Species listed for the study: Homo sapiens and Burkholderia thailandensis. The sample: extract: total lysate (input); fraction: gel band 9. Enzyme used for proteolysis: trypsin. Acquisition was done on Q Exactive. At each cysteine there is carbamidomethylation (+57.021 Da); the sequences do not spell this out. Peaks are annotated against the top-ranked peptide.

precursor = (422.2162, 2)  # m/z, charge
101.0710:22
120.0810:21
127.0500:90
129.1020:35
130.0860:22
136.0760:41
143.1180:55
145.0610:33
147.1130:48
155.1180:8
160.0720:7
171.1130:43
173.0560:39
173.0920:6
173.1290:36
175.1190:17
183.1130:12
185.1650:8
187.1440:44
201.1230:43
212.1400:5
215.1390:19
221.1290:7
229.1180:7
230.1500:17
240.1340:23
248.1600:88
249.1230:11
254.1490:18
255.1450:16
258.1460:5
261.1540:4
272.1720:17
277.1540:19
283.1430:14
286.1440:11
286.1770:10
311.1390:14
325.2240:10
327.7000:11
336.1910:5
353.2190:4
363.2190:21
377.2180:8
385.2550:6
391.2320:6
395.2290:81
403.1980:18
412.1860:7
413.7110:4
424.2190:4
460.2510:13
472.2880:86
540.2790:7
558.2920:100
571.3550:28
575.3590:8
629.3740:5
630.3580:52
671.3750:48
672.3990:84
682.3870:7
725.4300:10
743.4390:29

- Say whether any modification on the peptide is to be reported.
  Modifications to report: none.

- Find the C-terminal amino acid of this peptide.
  K (lysine).

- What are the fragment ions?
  [(147.1130, "y1+ +K"), (248.1600, "y2+ +T"), (395.2290, "y3+ +F"), (558.2920, "y4+ +Y"), (671.3750, "y5+ +L"), (336.1910, "y5++"), (173.0560, "b2+ +GD"), (286.1440, "b3+ +L"), (129.1020, "y1-H2O+"), (130.0860, "y1-NH3+"), (230.1500, "y2-H2O+"), (377.2180, "y3-H2O+"), (540.2790, "y4-H2O+"), (145.0610, "a2+"), (258.1460, "a3+"), (412.1860, "internal YFT"), (120.0810, "F immonium"), (136.0760, "Y immonium")]

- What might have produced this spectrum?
  GDLYFTK
Est. probability: 0.98

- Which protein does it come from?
  NADH-quinone oxidoreductase subunit I (nuoI, Q2SZM7, Burkholderia thailandensis), residues 131 to 137.